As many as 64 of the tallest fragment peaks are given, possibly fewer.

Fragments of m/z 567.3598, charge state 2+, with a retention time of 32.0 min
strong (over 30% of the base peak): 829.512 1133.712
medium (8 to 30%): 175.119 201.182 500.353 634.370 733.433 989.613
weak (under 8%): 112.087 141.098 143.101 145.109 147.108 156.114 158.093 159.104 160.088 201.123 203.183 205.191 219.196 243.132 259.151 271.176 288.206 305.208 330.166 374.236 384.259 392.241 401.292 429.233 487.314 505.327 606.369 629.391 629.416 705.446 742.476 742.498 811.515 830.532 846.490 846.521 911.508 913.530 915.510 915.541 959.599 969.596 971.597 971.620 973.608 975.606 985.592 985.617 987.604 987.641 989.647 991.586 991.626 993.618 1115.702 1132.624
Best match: (+304.21)-SLEVILR (prob. 99%)
Formula: C44[13C]7H92N13[15N]O14
Theoretical neutral mass: 1132.7123 Da
Precursor error: -6.4 ppm
Share of listed intensity explained: 50%
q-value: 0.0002
Measured neutral mass: 1132.705 Da
Matched peaks: y1 = 175.119 | y2 = 288.206 | y3 = 401.292 | y4 = 500.353 | y5 = 629.391 | y6 = 742.476 | b1 = 392.241 | b2 = 505.327 | b3 = 634.370 | b4 = 733.433 | b5 = 846.521 | b6 = 959.599 | y1-NH3 = 158.093 | y2-NH3 = 271.176 | y3-NH3 = 384.259 | b2-H2O = 487.314 | a3 = 606.369 | a4 = 705.446 | prec = 1133.712 | R-NH3 immonium = 112.087

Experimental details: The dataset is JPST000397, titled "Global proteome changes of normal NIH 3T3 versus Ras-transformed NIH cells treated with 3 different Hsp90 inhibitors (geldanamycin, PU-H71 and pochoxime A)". Organism: Mus musculus. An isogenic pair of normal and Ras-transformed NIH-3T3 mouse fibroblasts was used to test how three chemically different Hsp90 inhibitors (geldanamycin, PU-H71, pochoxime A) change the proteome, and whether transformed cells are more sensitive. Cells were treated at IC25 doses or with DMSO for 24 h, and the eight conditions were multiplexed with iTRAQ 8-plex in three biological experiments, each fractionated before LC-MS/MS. Conditions of this sample: material: cultured fibroblast cells; time: 24 h treatment; medium: DMEM with 10% fetal bovine serum; mixed in run: normal NIH-3T3 and Ras-transformed NIH-3T3 cells treated with vehicle (DMSO), geldanamycin, PU-H71 or pochoxime A. Digestion of the proteins employed trypsin. Instrument: TripleTOF 5600.